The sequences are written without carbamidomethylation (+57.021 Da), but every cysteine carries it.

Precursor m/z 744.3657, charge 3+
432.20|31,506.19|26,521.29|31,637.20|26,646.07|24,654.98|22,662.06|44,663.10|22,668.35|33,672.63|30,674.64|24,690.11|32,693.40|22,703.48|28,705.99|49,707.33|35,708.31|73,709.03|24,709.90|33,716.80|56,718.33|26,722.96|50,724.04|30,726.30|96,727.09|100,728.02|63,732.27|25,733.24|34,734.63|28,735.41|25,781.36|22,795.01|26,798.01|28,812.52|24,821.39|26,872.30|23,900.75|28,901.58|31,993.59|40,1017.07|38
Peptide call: VVYFVNSGTEANELAMLM(ox)AR
Est. probability: 0.70
Other possibilities: VVYFVNSGTEANELAM(ox)LMAR, probability 0.20
The site of the modification is ambiguous.
Measured neutral mass: 2230.075 Da
Marked peaks (first sequence): 506.19 is y4 | 637.20 is y5 | 705.99 is b13²⁺ | 708.31 is y6 | 781.36 is a7 | 798.01 is b15²⁺ | 812.52 is y15²⁺ | 821.39 is y7 | 993.59 is b18²⁺ | 1017.07 is y18²⁺

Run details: For digestion, trypsin was used. The experiment used CID for fragmentation. Fragment masses are of low resolution, good to about 0.5 m/z.